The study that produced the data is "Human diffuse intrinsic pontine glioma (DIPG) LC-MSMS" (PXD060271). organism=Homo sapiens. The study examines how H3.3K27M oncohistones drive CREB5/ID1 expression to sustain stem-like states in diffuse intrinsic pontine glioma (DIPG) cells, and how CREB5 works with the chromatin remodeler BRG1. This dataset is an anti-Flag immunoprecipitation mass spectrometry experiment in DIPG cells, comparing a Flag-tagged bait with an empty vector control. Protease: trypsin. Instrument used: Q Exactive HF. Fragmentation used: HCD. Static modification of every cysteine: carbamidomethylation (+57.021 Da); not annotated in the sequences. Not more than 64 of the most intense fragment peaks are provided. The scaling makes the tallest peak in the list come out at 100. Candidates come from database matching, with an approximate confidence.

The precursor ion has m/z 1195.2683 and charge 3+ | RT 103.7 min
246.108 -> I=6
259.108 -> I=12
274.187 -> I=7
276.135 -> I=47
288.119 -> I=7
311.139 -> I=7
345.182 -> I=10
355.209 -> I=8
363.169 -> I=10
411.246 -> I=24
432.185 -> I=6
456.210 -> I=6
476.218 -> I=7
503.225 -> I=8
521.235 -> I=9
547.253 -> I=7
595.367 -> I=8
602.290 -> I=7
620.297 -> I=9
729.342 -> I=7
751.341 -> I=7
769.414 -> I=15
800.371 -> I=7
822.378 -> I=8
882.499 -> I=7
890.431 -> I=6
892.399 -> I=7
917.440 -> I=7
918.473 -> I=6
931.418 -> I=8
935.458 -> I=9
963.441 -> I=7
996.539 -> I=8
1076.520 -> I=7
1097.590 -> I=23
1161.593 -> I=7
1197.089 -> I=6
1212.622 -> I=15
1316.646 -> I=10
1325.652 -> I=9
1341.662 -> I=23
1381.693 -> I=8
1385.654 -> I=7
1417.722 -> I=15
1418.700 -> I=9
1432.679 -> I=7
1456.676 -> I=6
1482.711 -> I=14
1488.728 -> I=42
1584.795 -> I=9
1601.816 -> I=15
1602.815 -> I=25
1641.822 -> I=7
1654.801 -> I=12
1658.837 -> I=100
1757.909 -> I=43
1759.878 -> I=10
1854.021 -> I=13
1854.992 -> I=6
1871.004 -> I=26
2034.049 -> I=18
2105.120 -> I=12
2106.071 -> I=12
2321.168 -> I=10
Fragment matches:
276.135 b2
1602.815 y29-NH3++
2034.049 b19-H2O
1212.622 b22-NH3++
1482.711 y26++
259.108 b2-NH3
1654.801 y30++
363.169 b3
1316.646 y23-NH3++
2321.168 y20
620.297 b6
935.458 b9
521.235 b5
822.378 b8
503.225 b5-H2O
355.209 y3
1381.693 y24++
602.290 b6-H2O
917.440 b9-H2O
751.341 b7
246.108 int. SSA
432.185 b4-H2O
Top candidate: FQSSAVMALQEAREAYLVGLFEDTN(+0.98)LCAIHAK
P(correct): 35%
Runners-up: FQSSAVMALQ(+0.98)EAREAYLVGLFEDTNLCAIHAK 5%; another sequence or form 60%
The site of the modification is ambiguous.
Measured neutral mass: 3582.783 Da